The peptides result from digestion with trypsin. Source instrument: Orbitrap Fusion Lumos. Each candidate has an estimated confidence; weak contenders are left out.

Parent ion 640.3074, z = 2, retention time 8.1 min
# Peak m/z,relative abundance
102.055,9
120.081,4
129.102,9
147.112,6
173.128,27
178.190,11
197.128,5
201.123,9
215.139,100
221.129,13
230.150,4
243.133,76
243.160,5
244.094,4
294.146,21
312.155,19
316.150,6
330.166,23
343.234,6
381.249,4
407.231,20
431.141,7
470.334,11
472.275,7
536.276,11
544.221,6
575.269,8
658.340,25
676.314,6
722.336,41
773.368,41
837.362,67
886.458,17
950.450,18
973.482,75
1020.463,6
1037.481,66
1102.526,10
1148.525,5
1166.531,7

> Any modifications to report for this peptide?
Yes (oxidation on M10).

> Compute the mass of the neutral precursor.
1278.600 Da, obtained as 2 × (m/z − 1.00728).

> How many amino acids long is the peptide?
It contains 11 residues.

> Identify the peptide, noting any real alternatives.
LESLDGEELM(ox)K
Chance of being right: 99%

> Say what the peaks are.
{"immonium E": 102.055, "y(1)-H2O": 129.102, "y(1)": 147.112, "internal SL-CO": 173.128, "internal SL": 201.123, "a(2)": 215.139, "y(2)-CH4SO": 230.150, "b(2)": 243.133, "y(2)": 294.146, "b(3)-H2O": 312.155, "internal SLD": 316.150, "b(3)": 330.166, "y(3)-CH4SO": 343.234, "y(3)": 407.231, "internal DGEE": 431.141, "y(4)-CH4SO": 472.275, "y(4)": 536.276, "y(6)-CH4SO": 658.340, "y(6)": 722.336, "y(7)-CH4SO": 773.368, "y(7)": 837.362, "y(8)": 950.450, "y(9)-CH4SO": 973.482, "y(9)-NH3": 1020.463, "y(9)": 1037.481, "y(10)-CH4SO": 1102.526, "y(10)-H2O": 1148.525, "y(10)": 1166.531}

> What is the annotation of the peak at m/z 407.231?
Ion y(3) is the peak at m/z 407.231: the last 3 residues (LMK), charge 1+.